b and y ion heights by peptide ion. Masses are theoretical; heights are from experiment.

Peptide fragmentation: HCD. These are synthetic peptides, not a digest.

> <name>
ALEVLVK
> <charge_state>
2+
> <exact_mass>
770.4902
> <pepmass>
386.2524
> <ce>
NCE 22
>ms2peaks
147.113(5) y1|185.128(33) b2|246.181(6) y2|314.171(4) b3|350.734(9) y6++|
359.265(6) y3|458.334(14) y4|526.324(2) b5|587.376(100) y5|700.460(11) y6
$$$$

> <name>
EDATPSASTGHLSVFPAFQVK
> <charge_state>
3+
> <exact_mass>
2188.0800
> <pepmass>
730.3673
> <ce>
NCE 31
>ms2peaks
147.113(8) y1|245.077(24) b2|246.181(11) y2|316.114(20) b3|374.240(5) y3|
417.162(8) b4|521.308(6) y4|636.859(3) y11++|689.398(36) y6|759.409(8) y14++|
794.928(9) y15++|836.466(18) y7|838.444(18) y16++|886.970(100) y17++|935.535(8) y8|
937.494(16) y18++|973.013(6) y19++|1022.567(26) y9|1135.651(13) y10|1272.710(4) y11|
1329.731(3) y12
$$$$

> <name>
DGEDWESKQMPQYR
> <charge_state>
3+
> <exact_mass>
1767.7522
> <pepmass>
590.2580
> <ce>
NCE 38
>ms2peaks
173.056(16) b2|175.119(15) y1|282.150(9) y4++|338.182(8) y2|417.125(5) b4|
466.241(9) y3|475.747(3) y7++|519.263(3) y8++|563.294(100) y4|583.785(2) y9++|
603.205(2) b5|676.824(3) y10++|694.334(28) y5|732.247(2) b6|734.338(3) y11++|
822.393(25) y6|950.488(5) y7|1037.520(11) y8|1075.433(3) b9|1166.562(4) y9
$$$$